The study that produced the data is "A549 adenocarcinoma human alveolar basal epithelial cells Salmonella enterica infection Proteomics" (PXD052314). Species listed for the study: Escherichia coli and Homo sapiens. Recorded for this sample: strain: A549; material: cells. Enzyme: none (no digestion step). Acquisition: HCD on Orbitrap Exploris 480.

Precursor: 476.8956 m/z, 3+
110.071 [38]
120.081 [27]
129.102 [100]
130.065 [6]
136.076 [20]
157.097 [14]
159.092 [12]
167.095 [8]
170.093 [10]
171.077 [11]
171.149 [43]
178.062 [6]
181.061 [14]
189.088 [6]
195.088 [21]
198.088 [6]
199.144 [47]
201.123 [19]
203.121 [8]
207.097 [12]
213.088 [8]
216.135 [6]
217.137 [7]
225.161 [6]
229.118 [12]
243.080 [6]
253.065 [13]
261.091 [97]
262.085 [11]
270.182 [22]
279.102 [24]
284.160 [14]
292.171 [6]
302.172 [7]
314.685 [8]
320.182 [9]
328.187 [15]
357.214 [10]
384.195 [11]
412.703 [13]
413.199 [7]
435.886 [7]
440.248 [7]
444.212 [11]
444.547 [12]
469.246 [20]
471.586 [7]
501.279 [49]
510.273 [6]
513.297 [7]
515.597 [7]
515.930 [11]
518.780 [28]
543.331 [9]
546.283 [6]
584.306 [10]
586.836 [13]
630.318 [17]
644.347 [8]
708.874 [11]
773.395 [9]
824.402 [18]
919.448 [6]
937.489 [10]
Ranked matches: {"NM[Oxidation]MVLGHEPRQT": "strong"}
Modified residues: oxidation on M2; Bond coverage: 7 of 11; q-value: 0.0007; Precursor neutral mass: 1427.665 Da
Ions assigned:
H immonium 110.07
b2-CH4SO 198.09
b2 262.09
internal VLG 270.18
y6²⁺ 384.20
y7²⁺ 412.70
y8²⁺ 469.25
y4 501.28
y9-NH3²⁺ 510.27
y9²⁺ 518.78
y10²⁺ 584.31
y5 630.32
y7 824.40
y8 937.49